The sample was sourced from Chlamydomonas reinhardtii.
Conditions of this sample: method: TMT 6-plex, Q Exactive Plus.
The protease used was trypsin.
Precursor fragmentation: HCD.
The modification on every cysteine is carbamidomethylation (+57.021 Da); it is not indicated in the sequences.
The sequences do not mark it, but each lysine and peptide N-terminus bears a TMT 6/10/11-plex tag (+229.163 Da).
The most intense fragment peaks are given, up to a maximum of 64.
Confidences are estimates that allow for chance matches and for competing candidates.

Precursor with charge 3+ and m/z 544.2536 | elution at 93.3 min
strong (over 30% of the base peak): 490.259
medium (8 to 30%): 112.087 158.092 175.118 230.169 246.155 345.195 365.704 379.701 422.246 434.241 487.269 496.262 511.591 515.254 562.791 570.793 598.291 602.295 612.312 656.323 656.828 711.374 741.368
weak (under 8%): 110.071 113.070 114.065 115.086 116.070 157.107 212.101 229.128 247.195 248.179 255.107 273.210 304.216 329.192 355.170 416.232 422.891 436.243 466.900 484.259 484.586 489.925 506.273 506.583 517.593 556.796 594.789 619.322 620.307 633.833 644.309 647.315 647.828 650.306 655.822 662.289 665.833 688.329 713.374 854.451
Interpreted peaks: 112.087: imm. R-NH3, 157.107: y(1)-H2O, 158.092: y(1)-NH3, 175.118: y(1), 229.128: y(2)-NH3, 230.169: tag ion, 246.155: y(2), 329.192: y(3)-H3PO4, 345.195: b(1), 379.701: b(5)++, 416.232: b(2), 436.243: b(6)++, 487.269: b(3), 511.591: precursor-H3PO4+++, 515.254: y(5)-H3PO4, 594.789: y(11)-H3PO4++, 602.295: b(4), 644.309: b(10)-H3PO4++, 662.289: y(6)-H3PO4, 741.368: b(5)-NH3, 854.451: b(6)-NH3
ID: DAADRLM[+15.9949]GET[+79.9663]AR
Certainty: near certain
Calculated monoisotopic mass: 1629.7385 Da
Intensity explained: 36%
Bonds covered: 8 of 11
Source protein: Uncharacterized protein (CHLRE_02g095149v5, A0A2K3E1X6)
Protein positions: 192-203
Protein's organism: Chlamydomonas reinhardtii
Observed mass: 1629.739 Da